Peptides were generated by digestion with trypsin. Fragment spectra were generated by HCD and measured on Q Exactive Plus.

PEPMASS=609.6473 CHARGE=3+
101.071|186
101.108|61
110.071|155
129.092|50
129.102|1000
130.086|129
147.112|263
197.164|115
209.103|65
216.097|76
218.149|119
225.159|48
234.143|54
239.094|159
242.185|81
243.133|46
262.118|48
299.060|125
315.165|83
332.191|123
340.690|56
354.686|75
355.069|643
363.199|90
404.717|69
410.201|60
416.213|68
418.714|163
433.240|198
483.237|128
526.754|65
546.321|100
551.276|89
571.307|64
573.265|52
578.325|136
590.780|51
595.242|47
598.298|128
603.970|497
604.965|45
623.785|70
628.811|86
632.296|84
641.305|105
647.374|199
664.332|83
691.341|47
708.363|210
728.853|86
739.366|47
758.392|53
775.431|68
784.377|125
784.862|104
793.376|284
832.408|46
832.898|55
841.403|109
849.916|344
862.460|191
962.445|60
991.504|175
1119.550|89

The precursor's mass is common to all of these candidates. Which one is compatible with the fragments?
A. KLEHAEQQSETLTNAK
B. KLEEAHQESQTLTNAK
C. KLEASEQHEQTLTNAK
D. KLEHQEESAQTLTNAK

(B)

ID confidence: high
Assignments: 147.11: y(1), 218.15: y(2), 332.19: y(3), 433.24: y(4), 546.32: y(5), 647.37: y(6), 775.43: y(7), 862.46: y(8), 991.50: y(9), 1119.55: y(10), 628.81: y(11)²⁺, 664.33: y(12)²⁺, 728.85: y(13)²⁺, 793.38: y(14)²⁺, 849.92: y(15)²⁺, 242.19: b(2), 571.31: b(5), 708.36: b(6), 354.69: b(6)²⁺, 418.71: b(7)²⁺, 483.24: b(8)²⁺, 526.75: b(9)²⁺, 590.78: b(10)²⁺, 641.31: b(11)²⁺, 129.10: y(1)-H2O, 130.09: y(1)-NH3, 315.17: y(3)-NH3, 416.21: y(4)-NH3, 758.39: y(7)-NH3, 551.28: y(10)-H2O²⁺, 784.38: y(14)-H2O²⁺, 784.86: y(14)-NH3²⁺, 841.40: y(15)-NH3²⁺, 225.16: b(2)-NH3, 691.34: b(6)-NH3, 410.20: b(7)-NH3²⁺, 632.30: b(11)-H2O²⁺, 739.37: b(13)-H2O²⁺, 832.41: b(15)-NH3²⁺, 101.11: a(1), 603.97: precursor-NH3³⁺, 209.10: internal AH, 216.10: internal SQ, 243.13: internal LE, 101.07: immonium Q, 110.07: immonium H